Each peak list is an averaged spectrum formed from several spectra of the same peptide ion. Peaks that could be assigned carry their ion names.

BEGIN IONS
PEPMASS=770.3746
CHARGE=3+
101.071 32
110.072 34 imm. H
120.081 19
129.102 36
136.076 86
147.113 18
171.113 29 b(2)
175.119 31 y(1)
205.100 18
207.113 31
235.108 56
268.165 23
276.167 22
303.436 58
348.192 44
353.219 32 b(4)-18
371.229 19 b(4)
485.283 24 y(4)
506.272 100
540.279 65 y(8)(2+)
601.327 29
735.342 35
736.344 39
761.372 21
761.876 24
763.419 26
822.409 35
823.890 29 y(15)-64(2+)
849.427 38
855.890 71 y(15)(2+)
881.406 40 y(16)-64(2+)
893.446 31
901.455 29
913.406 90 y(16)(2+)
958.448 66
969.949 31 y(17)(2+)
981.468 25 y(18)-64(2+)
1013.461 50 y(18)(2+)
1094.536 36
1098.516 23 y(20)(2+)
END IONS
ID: IGLSLDGGM(ox)SPADWRHDVNPR, 0.99
PTMs: oxidation on M9
Elemental formula: C98H153N31O32S
Calculated monoisotopic mass: 2308.1019 Da
Matched intensity: 38%
Protein: Putative acyl-CoA thioester hydrolase YbhC (ybhC, P46130)
Species: Escherichia coli
Stretches of unproven order: G7-D13, W14-D17, V18-P20

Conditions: Species of origin: Escherichia coli. Fragmentation | HCD.